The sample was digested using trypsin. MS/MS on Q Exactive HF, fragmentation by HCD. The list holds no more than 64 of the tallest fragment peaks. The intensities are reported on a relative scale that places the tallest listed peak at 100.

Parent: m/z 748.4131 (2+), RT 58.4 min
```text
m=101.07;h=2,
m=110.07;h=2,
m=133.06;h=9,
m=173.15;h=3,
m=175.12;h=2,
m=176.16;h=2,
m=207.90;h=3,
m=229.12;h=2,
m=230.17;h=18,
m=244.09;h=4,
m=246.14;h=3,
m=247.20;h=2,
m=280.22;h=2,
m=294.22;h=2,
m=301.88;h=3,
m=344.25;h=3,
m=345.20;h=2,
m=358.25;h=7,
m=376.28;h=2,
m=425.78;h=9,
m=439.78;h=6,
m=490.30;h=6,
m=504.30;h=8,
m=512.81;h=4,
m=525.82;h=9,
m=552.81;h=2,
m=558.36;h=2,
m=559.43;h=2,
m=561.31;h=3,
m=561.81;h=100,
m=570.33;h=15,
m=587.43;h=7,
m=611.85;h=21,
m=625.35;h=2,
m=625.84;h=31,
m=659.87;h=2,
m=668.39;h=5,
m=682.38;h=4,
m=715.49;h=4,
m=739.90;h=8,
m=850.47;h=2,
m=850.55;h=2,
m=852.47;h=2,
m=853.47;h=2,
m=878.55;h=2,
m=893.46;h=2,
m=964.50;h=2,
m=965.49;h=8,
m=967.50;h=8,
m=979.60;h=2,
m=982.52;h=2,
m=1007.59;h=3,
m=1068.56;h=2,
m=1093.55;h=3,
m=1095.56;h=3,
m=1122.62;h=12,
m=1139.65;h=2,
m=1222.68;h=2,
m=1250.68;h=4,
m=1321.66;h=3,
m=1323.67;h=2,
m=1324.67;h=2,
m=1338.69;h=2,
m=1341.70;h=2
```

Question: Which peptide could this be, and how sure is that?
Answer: (tmt)-K(tmt)QYEDQLN [0.99]

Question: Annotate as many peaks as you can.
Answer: y1 +N at 133.06, y2 +L at 246.14, b1 +(tmt)-K(tmt) at 587.43, b2 +Q at 715.49, b3 +Y at 878.55, b4 +E at 1007.59, b4^2 at 504.30, b5 +D at 1122.62, b5^2 at 561.81, b6 +Q at 1250.68, b6^2 at 625.84, b7^2 +L at 682.38, y2-NH3 at 229.12, b5-H2O^2 at 552.81, a1 at 559.43, a3 at 850.55, a4 at 979.60, a6 at 1222.68, parent-NH3^2 at 739.90, internal-DQ at 244.09, imm(Q) at 101.07, cleaved tag at 230.17

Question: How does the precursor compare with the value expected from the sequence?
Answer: The calculated value is m/z 748.4115, and the resulting error is +2.2 ppm.

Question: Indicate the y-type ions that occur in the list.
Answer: y1 and y2.